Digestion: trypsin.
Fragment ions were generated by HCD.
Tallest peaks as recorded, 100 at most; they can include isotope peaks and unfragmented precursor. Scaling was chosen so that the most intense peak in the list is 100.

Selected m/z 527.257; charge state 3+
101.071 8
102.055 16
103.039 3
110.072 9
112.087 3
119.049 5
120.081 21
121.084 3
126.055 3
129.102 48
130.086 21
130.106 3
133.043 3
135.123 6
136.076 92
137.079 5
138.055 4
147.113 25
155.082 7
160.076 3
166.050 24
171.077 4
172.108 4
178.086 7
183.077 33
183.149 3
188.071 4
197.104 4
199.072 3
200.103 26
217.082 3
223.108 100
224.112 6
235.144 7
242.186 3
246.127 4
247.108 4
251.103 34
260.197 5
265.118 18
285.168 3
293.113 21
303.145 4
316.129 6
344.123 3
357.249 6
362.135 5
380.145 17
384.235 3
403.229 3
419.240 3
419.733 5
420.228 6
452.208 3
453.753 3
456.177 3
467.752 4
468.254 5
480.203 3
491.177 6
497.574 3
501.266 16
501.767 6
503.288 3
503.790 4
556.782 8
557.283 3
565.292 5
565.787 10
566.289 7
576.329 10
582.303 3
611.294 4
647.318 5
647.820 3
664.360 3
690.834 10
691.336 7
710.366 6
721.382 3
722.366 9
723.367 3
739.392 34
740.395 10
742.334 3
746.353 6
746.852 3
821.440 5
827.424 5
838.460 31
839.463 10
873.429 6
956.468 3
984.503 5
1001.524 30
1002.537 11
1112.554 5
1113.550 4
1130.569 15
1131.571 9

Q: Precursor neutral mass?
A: That works out to 1578.749 Da: (m/z − 1.00728) × 3.

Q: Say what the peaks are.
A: [(147.113, "y(1)"), (260.197, "y(2)"), (420.228, "y(3)"), (576.329, "y(4)"), (739.392, "y(5)"), (838.460, "y(6)"), (419.733, "y(6)++"), (1001.524, "y(7)"), (501.266, "y(7)++"), (1130.569, "y(8)"), (565.787, "y(8)++"), (647.318, "y(9)++"), (690.834, "y(10)++"), (200.103, "b(2)"), (129.102, "y(1)-H2O"), (130.086, "y(1)-NH3"), (242.186, "y(2)-H2O"), (722.366, "y(5)-NH3"), (821.440, "y(6)-NH3"), (984.503, "y(7)-NH3"), (1112.554, "y(8)-H2O"), (556.782, "y(8)-H2O++"), (746.353, "y(11)-NH3++"), (183.077, "b(2)-NH3"), (172.108, "a(2)"), (223.108, "int SY-CO"), (251.103, "int SY"), (265.118, "int YE-CO"), (293.113, "int YE"), (362.135, "int SYE-H2O"), (380.145, "int SYE"), (419.240, "int VYR"), (456.177, "int YEY"), (480.203, "int YRC[+57.0215]"), (582.303, "int YVYR"), (101.071, "Imm-Q"), (102.055, "Imm-E"), (112.087, "Imm-R-NH3"), (133.043, "Imm-C(cam)"), (136.076, "Imm-Y"), (130.106, "y(1)-H2O isotope"), (137.079, "Imm-Y isotope"), (224.112, "int SY-CO isotope"), (501.767, "y(7)++ isotope"), (557.283, "y(8)-H2O++ isotope"), (566.289, "y(8)++ isotope"), (647.820, "y(9)++ isotope"), (691.336, "y(10)++ isotope"), (723.367, "y(5)-NH3 isotope"), (740.395, "y(5) isotope"), (746.852, "y(11)-NH3++ isotope"), (839.463, "y(6) isotope"), (1113.550, "y(8)-H2O isotope"), (1131.571, "y(8) isotope")]

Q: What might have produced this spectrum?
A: {"AQSYEYVYRC[+57.0215]IK": "99%"}